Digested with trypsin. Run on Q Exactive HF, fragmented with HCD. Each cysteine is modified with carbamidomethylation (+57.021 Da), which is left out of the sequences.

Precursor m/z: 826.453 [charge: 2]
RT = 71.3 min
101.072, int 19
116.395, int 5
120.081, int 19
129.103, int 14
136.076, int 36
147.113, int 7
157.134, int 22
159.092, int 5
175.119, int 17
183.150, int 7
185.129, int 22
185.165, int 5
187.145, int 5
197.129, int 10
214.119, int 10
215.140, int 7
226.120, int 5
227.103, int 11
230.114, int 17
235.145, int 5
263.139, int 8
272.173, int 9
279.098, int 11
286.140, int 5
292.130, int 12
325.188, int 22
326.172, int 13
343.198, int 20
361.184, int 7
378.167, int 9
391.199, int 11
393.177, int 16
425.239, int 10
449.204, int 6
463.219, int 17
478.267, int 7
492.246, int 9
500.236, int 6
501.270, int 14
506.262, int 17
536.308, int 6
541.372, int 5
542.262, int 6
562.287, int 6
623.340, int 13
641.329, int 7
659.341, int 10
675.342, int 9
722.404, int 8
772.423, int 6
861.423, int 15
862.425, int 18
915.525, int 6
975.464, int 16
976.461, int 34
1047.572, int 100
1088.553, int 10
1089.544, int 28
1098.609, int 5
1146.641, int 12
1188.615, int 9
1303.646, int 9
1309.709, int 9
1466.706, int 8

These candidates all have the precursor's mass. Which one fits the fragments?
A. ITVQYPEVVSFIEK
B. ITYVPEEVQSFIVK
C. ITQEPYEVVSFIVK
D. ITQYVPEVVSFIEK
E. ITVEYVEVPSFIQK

D, namely ITQYVPEVVSFIEK. Looking at matched b and y ions, we get 6 for A, 2 for B, 4 for C, 10 for D and 2 for E.

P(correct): 99%
Labelled peaks:
m/z 101.072: immonium Q
m/z 120.081: immonium F
m/z 129.103: y1-H2O
m/z 136.076: immonium Y
m/z 147.113: y1
m/z 187.145: a2
m/z 197.129: b2-H2O
m/z 215.140: b2
m/z 325.188: b3-H2O
m/z 326.172: b3-NH3
m/z 343.198: b3
m/z 391.199: QYV internal
m/z 393.177: TQY internal
m/z 425.239: VPEV internal
m/z 478.267: a4
m/z 492.246: TQYV internal
m/z 506.262: b4
m/z 536.308: y4
m/z 623.340: y5
m/z 659.341: PEVVSF internal
m/z 722.404: y6
m/z 1047.572: y9
m/z 1146.641: y10
m/z 1309.709: y11
Another precursor seems to contribute: AIYDVINWTNVADR, charge 2, m/z 825.42; its peaks: y1 175.119, b2 185.129, y3 361.184, b4 463.219, b5 562.287, y6 675.342, y7 861.423, y8 975.464, y9 1088.553